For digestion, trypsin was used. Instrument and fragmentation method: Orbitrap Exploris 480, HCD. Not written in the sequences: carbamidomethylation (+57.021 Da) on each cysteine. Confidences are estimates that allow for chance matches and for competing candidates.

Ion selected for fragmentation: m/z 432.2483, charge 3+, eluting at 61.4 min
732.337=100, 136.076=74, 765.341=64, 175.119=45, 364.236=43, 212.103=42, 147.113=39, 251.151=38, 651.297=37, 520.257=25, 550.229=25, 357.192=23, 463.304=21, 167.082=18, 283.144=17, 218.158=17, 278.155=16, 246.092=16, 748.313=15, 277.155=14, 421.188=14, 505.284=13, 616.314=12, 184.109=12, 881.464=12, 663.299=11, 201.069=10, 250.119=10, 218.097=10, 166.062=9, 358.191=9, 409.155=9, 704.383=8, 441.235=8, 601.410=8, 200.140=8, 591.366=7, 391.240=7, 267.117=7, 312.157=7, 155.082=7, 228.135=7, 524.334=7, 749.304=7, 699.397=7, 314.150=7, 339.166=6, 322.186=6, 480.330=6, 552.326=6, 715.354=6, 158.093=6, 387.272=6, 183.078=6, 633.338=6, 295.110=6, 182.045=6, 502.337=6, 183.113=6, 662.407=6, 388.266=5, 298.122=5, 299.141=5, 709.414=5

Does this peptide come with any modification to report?
No reportable modification.

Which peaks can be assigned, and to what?
y1+ 147.113
y2+ 278.155
y3+ 391.240
y4+ 505.284
y5+ 633.338
y6+ 704.383
b2+ 251.151
b3+ 364.236
b4+ 463.304
b5+ 591.366
b6+ 662.407
y5-NH3+ 616.314
AQN internal 314.150

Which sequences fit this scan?
IHLVQAQNLMK 0.99

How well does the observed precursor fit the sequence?
Referenced to the computed m/z of 432.2482, the error is +0.3 ppm.

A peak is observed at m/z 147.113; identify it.
Ion y1+ is the peak at m/z 147.113: the last residue (K), charge 1+.

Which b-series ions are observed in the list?
b2, b3, b4, b5 and b6.

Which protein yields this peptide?
Extended synaptotagmin-2 (A0A8R2R4A1), residues 304 to 314; it is shared, with other genes numbering 2.